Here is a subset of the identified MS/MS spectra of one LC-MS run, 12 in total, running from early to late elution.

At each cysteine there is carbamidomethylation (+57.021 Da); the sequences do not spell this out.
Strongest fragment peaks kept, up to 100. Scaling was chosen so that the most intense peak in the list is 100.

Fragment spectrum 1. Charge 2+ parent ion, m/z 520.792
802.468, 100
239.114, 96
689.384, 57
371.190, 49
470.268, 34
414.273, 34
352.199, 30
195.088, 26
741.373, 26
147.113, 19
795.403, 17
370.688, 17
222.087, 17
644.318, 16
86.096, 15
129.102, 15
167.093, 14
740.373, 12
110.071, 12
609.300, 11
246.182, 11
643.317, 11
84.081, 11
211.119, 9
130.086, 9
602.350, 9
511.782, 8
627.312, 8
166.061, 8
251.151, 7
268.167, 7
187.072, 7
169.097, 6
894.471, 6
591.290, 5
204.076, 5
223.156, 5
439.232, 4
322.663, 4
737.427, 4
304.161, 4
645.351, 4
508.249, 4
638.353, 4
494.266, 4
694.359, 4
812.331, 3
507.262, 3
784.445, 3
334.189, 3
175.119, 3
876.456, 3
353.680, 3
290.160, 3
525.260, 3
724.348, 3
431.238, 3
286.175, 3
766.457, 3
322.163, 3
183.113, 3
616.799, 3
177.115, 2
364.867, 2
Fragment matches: 802.468 is y8 | 239.114 is b2 | 689.384 is y7 | 470.268 is y9^2 | 414.273 is y4 | 352.199 is b3 | 147.113 is y1 | 795.403 is b8 | 86.096 is L/I immonium | 129.102 is y1-H2O | 110.071 is H immonium | 609.300 is b6-H2O | 246.182 is y2 | 84.081 is K-NH3 immonium | 211.119 is a2 | 130.086 is y1-NH3 | 602.350 is y6 | 511.782 is p-H2O^2 | 627.312 is b6 | 251.151 is internal HL | 268.167 is internal PAV | 169.097 is internal PA | 894.471 is b9 | 223.156 is internal HL-CO | 439.232 is b4 | 508.249 is b5-H2O | 334.189 is b3-H2O | 876.456 is b9-H2O | 353.680 is b7-H2O^2
ID: THLSSTPAVK
Estimated confidence: almost certain
Runners-up: n/a
Chemical formula: C45H77N13O15
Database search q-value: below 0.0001
Protein match: Omega secalin, putative (TGME49_231960, S8EZU9)
Protein positions: 1459-1468
Precursor neutral mass: 1039.569 Da

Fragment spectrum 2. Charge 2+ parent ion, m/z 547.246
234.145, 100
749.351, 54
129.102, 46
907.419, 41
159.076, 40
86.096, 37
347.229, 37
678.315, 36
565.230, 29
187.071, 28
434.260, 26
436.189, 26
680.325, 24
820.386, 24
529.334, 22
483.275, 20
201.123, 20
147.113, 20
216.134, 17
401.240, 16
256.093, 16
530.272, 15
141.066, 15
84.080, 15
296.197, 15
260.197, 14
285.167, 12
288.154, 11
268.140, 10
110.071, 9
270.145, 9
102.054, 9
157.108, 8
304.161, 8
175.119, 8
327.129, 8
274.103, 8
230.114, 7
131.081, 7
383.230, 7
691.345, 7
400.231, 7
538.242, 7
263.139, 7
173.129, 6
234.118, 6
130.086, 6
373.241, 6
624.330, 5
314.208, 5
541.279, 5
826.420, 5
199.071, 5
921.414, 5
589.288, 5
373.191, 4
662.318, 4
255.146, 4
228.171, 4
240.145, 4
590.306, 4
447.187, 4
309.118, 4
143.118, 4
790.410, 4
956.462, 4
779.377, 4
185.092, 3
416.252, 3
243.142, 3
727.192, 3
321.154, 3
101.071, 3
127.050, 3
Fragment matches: 749.351 is y6 | 129.102 is y1-H2O | 907.419 is y8 | 159.076 is a2 | 86.096 is L/I immonium | 678.315 is y5 | 565.230 is y4 | 187.071 is b2 | 436.189 is y3 | 820.386 is y7 | 147.113 is y1 | 256.093 is b3-H2O | 84.080 is K-NH3 immonium | 102.054 is E immonium | 327.129 is b4-H2O | 274.103 is b3 | 230.114 is internal SAA | 538.242 is p-H2O^2 | 130.086 is y1-NH3
ID: GESAALECEK
Estimated confidence: almost certain
Runners-up: n/a
Chemical formula: C43H72N12O19S
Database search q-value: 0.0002
Protein match: PGAP1 family protein (TGME49_205040, S8GDV6)
Protein positions: 111-120
Precursor neutral mass: 1092.477 Da

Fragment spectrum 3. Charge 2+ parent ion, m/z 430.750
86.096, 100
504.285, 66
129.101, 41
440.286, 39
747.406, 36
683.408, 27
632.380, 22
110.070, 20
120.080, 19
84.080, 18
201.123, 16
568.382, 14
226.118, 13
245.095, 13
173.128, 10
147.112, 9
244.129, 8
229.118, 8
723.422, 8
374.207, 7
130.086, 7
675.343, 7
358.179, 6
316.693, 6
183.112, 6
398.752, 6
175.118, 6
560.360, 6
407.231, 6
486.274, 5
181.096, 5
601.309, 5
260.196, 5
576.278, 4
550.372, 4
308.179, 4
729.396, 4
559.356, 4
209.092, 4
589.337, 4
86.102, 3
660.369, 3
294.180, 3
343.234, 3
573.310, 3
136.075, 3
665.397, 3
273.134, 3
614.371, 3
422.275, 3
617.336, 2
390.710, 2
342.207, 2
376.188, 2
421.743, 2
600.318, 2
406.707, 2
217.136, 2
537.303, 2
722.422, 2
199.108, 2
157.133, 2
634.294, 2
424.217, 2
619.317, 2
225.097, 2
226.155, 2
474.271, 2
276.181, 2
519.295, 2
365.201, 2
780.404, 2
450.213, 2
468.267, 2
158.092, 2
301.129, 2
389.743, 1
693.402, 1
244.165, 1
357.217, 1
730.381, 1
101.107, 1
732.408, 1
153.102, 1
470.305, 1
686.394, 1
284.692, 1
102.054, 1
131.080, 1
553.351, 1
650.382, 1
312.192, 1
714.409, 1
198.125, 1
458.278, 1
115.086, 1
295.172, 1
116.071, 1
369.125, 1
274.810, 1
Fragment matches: 86.096 is L/I immonium | 504.285 is y4 | 129.101 is y1-H2O | 440.286 is y4-CH4SO | 747.406 is y6 | 683.408 is y6-CH4SO | 632.380 is y5 | 84.080 is K-NH3 immonium | 201.123 is a2 | 568.382 is y5-CH4SO | 245.095 is internal PM(+15.99) | 147.112 is y1 | 244.129 is internal DK | 229.118 is b2 | 374.207 is y6^2 | 130.086 is y1-NH3 | 358.179 is internal PM(+15.99)L | 316.693 is y5^2 | 398.752 is p-CH4SO^2 | 407.231 is y3 | 486.274 is y4-H2O | 260.196 is y2 | 308.179 is y5-NH3^2 | 729.396 is y6-H2O | 343.234 is y3-CH4SO | 342.207 is y6-CH4SO^2 | 421.743 is p-H2O^2 | 537.303 is b5-CH4SO | 226.155 is internal KP | 365.201 is y6-H2O^2 | 357.217 is b3 | 730.381 is y6-NH3 | 101.107 is K immonium | 284.692 is y5-CH4SO^2 | 650.382 is b6-CH4SO
ID: IDKPM(+15.99)LK
Estimated confidence: almost certain
Runners-up: n/a
Chemical formula: C38H69N9O11S
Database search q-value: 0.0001
Protein match: Ribosomal protein RPL8 (RPL8, A0A125YV57)
Protein positions: 175-181
Precursor neutral mass: 859.485 Da

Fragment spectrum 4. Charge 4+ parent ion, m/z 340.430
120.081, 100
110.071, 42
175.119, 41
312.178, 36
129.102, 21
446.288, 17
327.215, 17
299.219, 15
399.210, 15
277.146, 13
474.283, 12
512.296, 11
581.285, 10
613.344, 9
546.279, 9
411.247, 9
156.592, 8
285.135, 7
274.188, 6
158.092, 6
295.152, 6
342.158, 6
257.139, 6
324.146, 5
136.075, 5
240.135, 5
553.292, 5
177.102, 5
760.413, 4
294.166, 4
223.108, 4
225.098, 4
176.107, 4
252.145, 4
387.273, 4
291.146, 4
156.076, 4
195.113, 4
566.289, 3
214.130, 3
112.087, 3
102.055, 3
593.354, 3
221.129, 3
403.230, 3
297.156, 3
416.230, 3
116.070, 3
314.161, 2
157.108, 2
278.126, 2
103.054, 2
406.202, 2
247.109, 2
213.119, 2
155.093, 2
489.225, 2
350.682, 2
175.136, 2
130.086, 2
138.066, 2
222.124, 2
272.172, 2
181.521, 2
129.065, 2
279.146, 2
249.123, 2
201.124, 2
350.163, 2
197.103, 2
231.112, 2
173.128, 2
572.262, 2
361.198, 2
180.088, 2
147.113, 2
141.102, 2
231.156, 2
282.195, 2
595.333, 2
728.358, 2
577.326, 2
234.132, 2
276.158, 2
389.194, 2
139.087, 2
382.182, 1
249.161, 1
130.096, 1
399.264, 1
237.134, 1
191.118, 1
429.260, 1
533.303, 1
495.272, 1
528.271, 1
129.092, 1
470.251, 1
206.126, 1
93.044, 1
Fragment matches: 120.081 is F immonium | 110.071 is H immonium | 175.119 is y1 | 312.178 is y2 | 512.296 is y4 | 581.285 is b5-H2O | 613.344 is y5 | 411.247 is y3 | 156.592 is y2^2 | 285.135 is internal FH | 158.092 is y1-NH3 | 295.152 is y2-NH3 | 342.158 is internal GFH | 257.139 is internal FH-CO | 240.135 is b2-H2O | 760.413 is y6 | 294.166 is y2-H2O | 223.108 is b4-NH3^2 | 291.146 is b5-H2O^2 | 112.087 is R-NH3 immonium | 102.055 is a1 | 221.129 is internal FT-CO | 297.156 is b3-H2O | 157.108 is y1-H2O | 489.225 is internal GFHF | 249.123 is internal FT | 201.124 is internal TV | 231.112 is internal FT-H2O | 173.128 is internal TV-CO | 595.333 is y5-H2O | 728.358 is b6-H2O | 237.134 is internal VH | 495.272 is y4-NH3 | 470.251 is internal KGFH | 206.126 is y3^2
ID: EKGFHFTTVHR
Estimated confidence: almost certain
Runners-up: n/a
Chemical formula: C62H91N19O16
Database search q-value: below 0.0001
Protein match: Rhoptry neck protein RON8 (RON8, S8F1T4)
Protein positions: 612-622
Precursor neutral mass: 1357.691 Da

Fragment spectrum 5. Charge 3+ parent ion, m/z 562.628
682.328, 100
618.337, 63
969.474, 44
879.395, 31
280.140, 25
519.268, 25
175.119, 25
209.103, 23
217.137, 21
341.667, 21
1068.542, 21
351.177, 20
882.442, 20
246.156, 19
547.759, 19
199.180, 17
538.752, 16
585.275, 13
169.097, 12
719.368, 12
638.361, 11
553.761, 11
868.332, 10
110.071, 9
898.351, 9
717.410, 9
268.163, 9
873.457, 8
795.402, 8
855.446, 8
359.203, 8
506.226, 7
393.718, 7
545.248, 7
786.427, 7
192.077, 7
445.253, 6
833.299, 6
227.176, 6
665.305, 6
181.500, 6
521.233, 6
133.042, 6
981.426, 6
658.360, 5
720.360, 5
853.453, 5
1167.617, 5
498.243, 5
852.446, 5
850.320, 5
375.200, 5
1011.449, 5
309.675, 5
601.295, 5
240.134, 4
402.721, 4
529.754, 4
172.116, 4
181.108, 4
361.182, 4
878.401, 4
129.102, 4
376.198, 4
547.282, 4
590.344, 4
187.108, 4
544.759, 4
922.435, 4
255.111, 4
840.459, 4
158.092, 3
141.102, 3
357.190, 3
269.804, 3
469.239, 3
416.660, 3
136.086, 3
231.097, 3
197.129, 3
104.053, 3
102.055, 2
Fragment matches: 682.328 is y6 | 618.337 is b7 | 969.474 is y9 | 280.140 is b3 | 519.268 is b6 | 175.119 is y1 | 209.103 is b2 | 341.667 is y6^2 | 1068.542 is y10 | 351.177 is b4 | 882.442 is y8 | 585.275 is y5 | 169.097 is internal AP | 110.071 is H immonium | 717.410 is b8 | 268.163 is internal PAV | 873.457 is b10-H2O | 795.402 is y7 | 359.203 is b8^2 | 393.718 is b9-H2O^2 | 786.427 is b9-H2O | 665.305 is y6-NH3 | 1167.617 is y11 | 498.243 is y4 | 309.675 is b7^2 | 240.134 is internal AAP | 402.721 is b9^2 | 181.108 is a2 | 361.182 is y3 | 590.344 is a7 | 187.108 is internal VS | 158.092 is y1-NH3 | 141.102 is internal AP-CO
ID: AHAAPAVVSSLPSHADR
Estimated confidence: almost certain
Runners-up: n/a
Chemical formula: C72H116N24O23
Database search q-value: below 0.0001
Protein match: Transmembrane protein (TGME49_272390, S8G9X7)
Protein positions: 1183-1199
Precursor neutral mass: 1684.862 Da

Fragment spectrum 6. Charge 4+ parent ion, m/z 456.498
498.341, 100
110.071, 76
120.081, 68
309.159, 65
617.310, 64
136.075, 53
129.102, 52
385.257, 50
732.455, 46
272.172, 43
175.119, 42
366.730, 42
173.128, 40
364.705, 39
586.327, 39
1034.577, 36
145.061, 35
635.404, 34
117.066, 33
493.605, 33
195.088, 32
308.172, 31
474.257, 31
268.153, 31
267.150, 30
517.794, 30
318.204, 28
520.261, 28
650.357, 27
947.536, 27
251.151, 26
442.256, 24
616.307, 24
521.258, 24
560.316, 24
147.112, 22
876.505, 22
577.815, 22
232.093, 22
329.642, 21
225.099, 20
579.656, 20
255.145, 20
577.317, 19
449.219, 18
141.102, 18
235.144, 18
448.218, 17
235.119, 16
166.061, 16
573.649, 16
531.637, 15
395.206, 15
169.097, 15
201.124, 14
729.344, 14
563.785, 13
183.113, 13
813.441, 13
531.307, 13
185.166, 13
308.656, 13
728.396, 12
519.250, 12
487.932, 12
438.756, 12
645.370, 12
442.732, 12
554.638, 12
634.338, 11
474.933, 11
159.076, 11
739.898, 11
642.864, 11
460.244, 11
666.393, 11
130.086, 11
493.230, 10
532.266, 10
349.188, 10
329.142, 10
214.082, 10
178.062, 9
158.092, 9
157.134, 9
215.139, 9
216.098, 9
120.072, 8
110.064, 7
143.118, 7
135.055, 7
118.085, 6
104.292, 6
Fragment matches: 498.341 is y4 | 110.071 is H immonium | 385.257 is y3 | 732.455 is y6 | 272.172 is y2 | 175.119 is y1 | 366.730 is y6^2 | 173.128 is internal SL-CO | 586.327 is y11^2 | 1034.577 is y10 | 145.061 is b2 | 635.404 is y5 | 117.066 is a2 | 493.605 is y14^3 | 195.088 is internal GH | 308.172 is internal LGH | 517.794 is y10^2 | 318.204 is y5^2 | 947.536 is y9 | 251.151 is internal HL | 560.316 is y16^3 | 876.505 is y8 | 577.815 is y11-NH3^2 | 232.093 is b3 | 225.099 is internal HS | 255.145 is y2-NH3 | 577.317 is y11-H2O^2 | 235.119 is internal PH | 531.637 is y15^3 isotope | 395.206 is b8^2 | 201.124 is internal SL | 183.113 is internal SL-H2O | 531.307 is y15^3 | 438.756 is y8^2 | 634.338 is b7-H2O | 159.076 is internal SA | 739.898 is y14^2 | 642.864 is y12^2 | 214.082 is b3-H2O | 158.092 is y1-NH3 | 216.098 is internal SAG
ID: SGSLGHLHSAGSPHLLPR
Estimated confidence: almost certain
Runners-up: n/a
Chemical formula: C79H127N27O23
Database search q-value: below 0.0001
Protein match: RNA recognition motif-containing protein (TGME49_265250, S8EZA8)
Protein positions: 370-387
Precursor neutral mass: 1821.963 Da

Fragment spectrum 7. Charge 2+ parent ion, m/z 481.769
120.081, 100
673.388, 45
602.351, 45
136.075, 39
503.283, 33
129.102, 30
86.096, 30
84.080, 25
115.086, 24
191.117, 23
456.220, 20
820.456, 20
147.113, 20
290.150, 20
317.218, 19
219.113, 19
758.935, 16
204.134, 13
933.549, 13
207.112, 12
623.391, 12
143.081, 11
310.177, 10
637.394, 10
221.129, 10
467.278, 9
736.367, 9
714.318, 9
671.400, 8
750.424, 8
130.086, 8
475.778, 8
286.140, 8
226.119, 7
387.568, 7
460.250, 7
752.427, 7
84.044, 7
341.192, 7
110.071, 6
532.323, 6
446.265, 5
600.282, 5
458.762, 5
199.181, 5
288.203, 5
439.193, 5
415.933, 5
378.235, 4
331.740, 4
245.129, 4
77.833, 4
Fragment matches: 120.081 is F immonium | 673.388 is y7 | 602.351 is y6 | 503.283 is y5 | 129.102 is y1-H2O | 86.096 is L/I immonium | 84.080 is K-NH3 immonium | 115.086 is a2 | 191.117 is internal AF-CO | 820.456 is y8 | 147.113 is y1 | 290.150 is b3 | 317.218 is y3 | 219.113 is internal AF | 204.134 is y2 | 143.081 is b2 | 130.086 is y1-NH3 | 286.140 is internal VGE | 84.044 is E-H2O immonium | 446.265 is y4
ID: AAFAVGELGK
Estimated confidence: almost certain
Runners-up: n/a
Chemical formula: C44H71N11O13
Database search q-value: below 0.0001
Protein match: Sulfite exporter TauE/SafE protein (TGME49_311220, S8ERU4)
Protein positions: 1357-1366
Precursor neutral mass: 961.523 Da

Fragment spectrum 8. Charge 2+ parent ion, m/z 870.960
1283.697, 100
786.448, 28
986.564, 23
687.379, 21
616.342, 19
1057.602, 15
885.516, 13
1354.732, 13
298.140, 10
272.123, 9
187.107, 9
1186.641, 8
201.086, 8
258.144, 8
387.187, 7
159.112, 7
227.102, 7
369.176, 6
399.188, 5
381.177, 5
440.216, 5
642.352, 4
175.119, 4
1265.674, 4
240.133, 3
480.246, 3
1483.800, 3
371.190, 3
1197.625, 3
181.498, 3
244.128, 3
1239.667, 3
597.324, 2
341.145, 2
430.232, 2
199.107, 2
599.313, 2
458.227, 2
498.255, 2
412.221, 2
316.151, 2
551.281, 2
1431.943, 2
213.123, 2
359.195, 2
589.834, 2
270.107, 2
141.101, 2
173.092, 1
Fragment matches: 1283.697 is y13 | 786.448 is y8 | 986.564 is y10 | 687.379 is y7 | 616.342 is y6 | 1057.602 is y11 | 885.516 is y9 | 1354.732 is y14 | 298.140 is internal EAP | 272.123 is internal AEA | 187.107 is b2 | 1186.641 is y12 | 201.086 is internal AE | 258.144 is b3 | 387.187 is b4 | 159.112 is a2 | 227.102 is internal PE | 369.176 is b4-H2O | 399.188 is internal PEAT | 440.216 is b5-H2O | 642.352 is y13^2 | 175.119 is y1 | 240.133 is b3-H2O | 371.190 is internal VAEA | 244.128 is internal TAA | 597.324 is internal PEATVV | 430.232 is a5 | 199.107 is internal PT | 599.313 is y6-NH3 | 458.227 is b5 | 498.255 is internal PEATV | 359.195 is a4 | 173.092 is internal AT
ID: SVAEAPEATVVAPTTAAR
Estimated confidence: almost certain
Runners-up: n/a
Chemical formula: C74H125N21O27
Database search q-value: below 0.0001
Protein match: Hydrolase, NUDIX family protein (TGME49_227450, S8GFM7)
Protein positions: 1563-1580
Precursor neutral mass: 1739.905 Da

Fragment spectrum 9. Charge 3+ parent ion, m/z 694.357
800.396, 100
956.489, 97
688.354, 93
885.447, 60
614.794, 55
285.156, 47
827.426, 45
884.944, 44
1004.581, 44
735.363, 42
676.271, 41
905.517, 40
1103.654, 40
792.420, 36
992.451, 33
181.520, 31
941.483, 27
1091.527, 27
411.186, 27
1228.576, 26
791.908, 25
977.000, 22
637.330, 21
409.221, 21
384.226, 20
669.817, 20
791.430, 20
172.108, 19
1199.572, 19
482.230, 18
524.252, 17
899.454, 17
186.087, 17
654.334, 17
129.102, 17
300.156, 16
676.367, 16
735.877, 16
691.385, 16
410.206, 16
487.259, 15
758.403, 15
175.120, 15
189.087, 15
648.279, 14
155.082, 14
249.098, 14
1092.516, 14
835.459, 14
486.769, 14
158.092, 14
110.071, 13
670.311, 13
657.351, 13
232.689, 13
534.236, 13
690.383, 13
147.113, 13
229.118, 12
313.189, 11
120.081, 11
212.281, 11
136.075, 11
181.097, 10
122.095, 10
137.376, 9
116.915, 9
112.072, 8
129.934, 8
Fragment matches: 688.354 is p-H2O^3 | 885.447 is y15^2 isotope | 614.794 is y10^2 | 827.426 is y14^2 | 884.944 is y15^2 | 735.363 is y12^2 | 992.451 is y8 | 941.483 is y16^2 | 1091.527 is y9 | 411.186 is b4-NH3 | 1228.576 is y10 | 791.908 is y13^2 | 977.000 is y17^2 | 669.817 is y11-H2O^2 | 172.108 is a2 | 482.230 is b5-NH3 | 129.102 is y1-H2O | 300.156 is internal ALD | 410.206 is b4-H2O | 487.259 is y4-H2O | 835.459 is b8-H2O | 486.769 is b9-H2O^2 | 110.071 is H immonium | 670.311 is y11-NH3^2 | 147.113 is y1 | 313.189 is b3
ID: QALDALLQHVDDEKEQTK
Estimated confidence: almost certain
Runners-up: n/a
Chemical formula: C88H145N25O33
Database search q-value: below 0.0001
Protein match: Transmembrane protein (TGME49_212300, S8G5E3)
Protein positions: 209-226
Precursor neutral mass: 2080.049 Da

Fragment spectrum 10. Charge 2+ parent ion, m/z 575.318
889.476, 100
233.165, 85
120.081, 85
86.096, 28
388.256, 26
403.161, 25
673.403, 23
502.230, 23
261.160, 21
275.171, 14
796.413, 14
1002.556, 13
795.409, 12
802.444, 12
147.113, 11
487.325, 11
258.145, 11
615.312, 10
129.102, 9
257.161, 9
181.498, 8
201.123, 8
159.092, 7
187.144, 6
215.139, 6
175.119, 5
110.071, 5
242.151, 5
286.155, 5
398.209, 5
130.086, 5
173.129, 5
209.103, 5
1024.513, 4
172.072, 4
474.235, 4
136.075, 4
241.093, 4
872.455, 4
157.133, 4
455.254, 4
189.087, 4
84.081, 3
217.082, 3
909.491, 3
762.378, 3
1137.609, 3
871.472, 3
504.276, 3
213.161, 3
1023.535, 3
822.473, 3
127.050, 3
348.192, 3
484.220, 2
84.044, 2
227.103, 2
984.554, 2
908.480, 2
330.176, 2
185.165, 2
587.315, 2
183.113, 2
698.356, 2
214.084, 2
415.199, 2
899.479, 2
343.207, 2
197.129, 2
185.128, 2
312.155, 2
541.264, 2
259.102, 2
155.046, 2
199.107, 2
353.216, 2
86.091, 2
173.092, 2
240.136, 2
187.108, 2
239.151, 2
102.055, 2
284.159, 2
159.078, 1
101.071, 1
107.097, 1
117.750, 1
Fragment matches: 889.476 is y7 | 233.165 is a2 | 120.081 is F immonium | 86.096 is L/I immonium | 388.256 is y3 | 403.161 is internal SEW | 673.403 is y5 | 502.230 is internal SEWV | 261.160 is b2 | 275.171 is y2 | 1002.556 is y8 | 802.444 is y6 | 147.113 is y1 | 487.325 is y4 | 258.145 is y2-NH3 | 129.102 is y1-H2O | 257.161 is y2-H2O | 201.123 is internal LS | 159.092 is W immonium | 242.151 is internal IQ | 286.155 is internal WV | 130.086 is y1-NH3 | 173.129 is internal LS-CO | 872.455 is y7-NH3 | 189.087 is internal SE-CO | 84.081 is K-NH3 immonium | 217.082 is internal SE | 762.378 is b6 | 871.472 is y7-H2O | 213.161 is internal VI | 348.192 is b3 | 84.044 is E-H2O immonium | 984.554 is y8-H2O | 185.165 is internal VI-CO | 183.113 is internal LS-H2O | 415.199 is internal EWV | 102.055 is E immonium | 101.071 is Q immonium
ID: FLSEWVIQK
Estimated confidence: almost certain
Runners-up: n/a
Chemical formula: C56H84N12O14
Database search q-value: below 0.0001
Protein match: Doublecortin domain-containing protein (TGME49_256030, A0A125YHL5)
Protein positions: 236-244
Precursor neutral mass: 1148.621 Da

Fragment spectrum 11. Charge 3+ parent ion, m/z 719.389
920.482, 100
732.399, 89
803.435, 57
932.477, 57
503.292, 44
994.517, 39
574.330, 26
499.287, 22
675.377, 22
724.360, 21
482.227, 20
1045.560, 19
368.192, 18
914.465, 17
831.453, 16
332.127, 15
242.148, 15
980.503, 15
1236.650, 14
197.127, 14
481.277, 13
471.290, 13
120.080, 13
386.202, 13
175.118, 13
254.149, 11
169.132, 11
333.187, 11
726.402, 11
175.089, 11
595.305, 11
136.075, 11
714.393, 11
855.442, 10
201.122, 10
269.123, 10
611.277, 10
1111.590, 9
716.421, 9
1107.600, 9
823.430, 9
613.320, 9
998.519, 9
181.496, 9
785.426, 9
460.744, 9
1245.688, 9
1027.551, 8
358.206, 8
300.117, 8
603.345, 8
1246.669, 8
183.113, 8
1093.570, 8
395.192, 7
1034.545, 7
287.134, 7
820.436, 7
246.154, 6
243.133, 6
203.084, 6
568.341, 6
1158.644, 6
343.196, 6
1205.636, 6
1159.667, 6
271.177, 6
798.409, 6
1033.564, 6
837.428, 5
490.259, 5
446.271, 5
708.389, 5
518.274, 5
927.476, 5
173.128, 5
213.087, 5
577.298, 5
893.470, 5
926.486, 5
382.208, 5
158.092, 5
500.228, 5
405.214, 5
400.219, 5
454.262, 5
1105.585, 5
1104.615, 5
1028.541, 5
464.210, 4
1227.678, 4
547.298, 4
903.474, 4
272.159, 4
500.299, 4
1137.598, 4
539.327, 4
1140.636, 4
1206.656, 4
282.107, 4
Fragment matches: 920.482 is y8 | 724.360 is y6 | 242.148 is b2 | 1236.650 is b11 | 175.118 is y1 | 136.075 is Y immonium | 611.277 is y5 | 823.430 is y7 | 460.744 is y8^2 | 1205.636 is y11 | 1033.564 is y9 | 158.092 is y1-NH3 | 405.214 is b3
ID: IQYVLNGYTALPVLEGYSR
Estimated confidence: highly likely
Runners-up: n/a
Chemical formula: C100H154N24O29
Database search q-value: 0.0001
Protein match: Uncharacterized protein (TGME49_309760, A0A125YL18)
Protein positions: 146-164
Precursor neutral mass: 2155.145 Da

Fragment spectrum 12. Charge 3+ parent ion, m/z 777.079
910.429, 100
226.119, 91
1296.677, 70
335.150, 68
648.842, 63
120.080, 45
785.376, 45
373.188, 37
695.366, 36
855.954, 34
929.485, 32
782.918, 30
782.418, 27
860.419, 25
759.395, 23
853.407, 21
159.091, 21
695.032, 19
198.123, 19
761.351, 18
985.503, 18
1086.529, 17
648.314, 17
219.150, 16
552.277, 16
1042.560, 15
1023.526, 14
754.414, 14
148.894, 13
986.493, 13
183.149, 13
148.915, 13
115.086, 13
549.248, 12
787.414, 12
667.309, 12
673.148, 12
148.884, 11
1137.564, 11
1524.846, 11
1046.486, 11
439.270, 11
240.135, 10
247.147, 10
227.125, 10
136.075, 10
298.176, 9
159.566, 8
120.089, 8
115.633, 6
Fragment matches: 226.119 is internal PQ | 1296.677 is y11 | 335.150 is y2 | 648.842 is y11^2 | 120.080 is F immonium | 785.376 is y6 | 373.188 is internal PQF | 695.366 is y18^3 isotope | 855.954 is y15^2 | 929.485 is y16^2 | 782.918 is y14^2 isotope | 782.418 is y14^2 | 695.032 is y18^3 | 198.123 is internal PQ-CO | 985.503 is y8 | 1086.529 is y9 | 648.314 is y5 | 219.150 is a2 | 549.248 is y4 | 247.147 is b2 | 227.125 is internal PQ isotope | 159.566 is y2-NH3^2
ID: FVPQFFGPLPLTSIHVVDCR
Estimated confidence: almost certain
Runners-up: n/a
Chemical formula: C110H165N27O27S
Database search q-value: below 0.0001
Protein match: Transmembrane protein (TGME49_293320, S8GVI5)
Protein positions: 216-235
Precursor neutral mass: 2328.215 Da

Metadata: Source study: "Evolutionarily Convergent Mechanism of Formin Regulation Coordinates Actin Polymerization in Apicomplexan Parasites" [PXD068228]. Sampled organism(s): Toxoplasma gondii ME49. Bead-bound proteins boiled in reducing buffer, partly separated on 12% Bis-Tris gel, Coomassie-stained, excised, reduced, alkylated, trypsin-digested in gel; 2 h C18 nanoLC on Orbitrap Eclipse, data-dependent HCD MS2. The sample: strain: ME49; extract: in-gel tryptic digest. The peptides result from digestion with trypsin. Spectra from Orbitrap Eclipse.